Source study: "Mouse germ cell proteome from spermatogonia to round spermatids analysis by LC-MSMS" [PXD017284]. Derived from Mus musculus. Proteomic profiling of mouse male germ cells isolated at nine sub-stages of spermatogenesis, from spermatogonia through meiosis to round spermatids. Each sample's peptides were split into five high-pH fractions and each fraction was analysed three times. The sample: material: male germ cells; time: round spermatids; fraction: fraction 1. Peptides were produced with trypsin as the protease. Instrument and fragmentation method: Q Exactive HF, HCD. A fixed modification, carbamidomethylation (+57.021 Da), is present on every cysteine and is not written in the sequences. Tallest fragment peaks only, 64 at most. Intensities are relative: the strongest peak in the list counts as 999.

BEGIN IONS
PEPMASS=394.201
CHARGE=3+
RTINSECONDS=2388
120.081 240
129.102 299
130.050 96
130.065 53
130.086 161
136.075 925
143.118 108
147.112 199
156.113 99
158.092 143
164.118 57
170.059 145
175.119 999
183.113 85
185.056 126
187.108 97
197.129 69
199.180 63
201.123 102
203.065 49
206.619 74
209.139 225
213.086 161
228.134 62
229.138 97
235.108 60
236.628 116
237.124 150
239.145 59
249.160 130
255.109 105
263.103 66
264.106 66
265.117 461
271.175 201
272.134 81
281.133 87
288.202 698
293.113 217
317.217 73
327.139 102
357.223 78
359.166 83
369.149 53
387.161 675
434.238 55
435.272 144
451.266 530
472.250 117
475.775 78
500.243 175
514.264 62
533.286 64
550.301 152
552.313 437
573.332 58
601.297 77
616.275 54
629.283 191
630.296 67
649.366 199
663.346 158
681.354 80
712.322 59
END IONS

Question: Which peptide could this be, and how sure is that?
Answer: DDRIETYIR
ID confidence: almost certain, 99%
Alternatives: none in contention

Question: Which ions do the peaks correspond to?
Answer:
* 175.119 = y1 +R
* 288.202 = y2 +I
* 451.266 = y3 +Y
* 552.313 = y4 +T
* 681.354 = y5 +E
* 475.775 = y7++ +RI
* 533.286 = y8++ +D
* 387.161 = b3 +DDR
* 500.243 = b4 +I
* 629.283 = b5 +E
* 158.092 = y1-NH3
* 271.175 = y2-NH3
* 434.238 = y3-NH3
* 663.346 = y5-H2O
* 369.149 = b3-H2O
* 712.322 = b6-H2O
* 203.065 = a2
* 359.166 = a3
* 472.250 = a4
* 601.297 = a5
* 237.124 = internal TY-CO
* 265.117 = internal TY
* 272.134 = internal DR
* 514.264 = internal DRIE
* 136.075 = immonium Y

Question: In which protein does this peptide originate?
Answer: Piwi-like protein 2 (Piwil2, Q8CDG1), residues 644 to 652.

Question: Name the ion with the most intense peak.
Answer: The annotation at m/z 175.119 is y1, which stands for the last residue (R), charge 1+.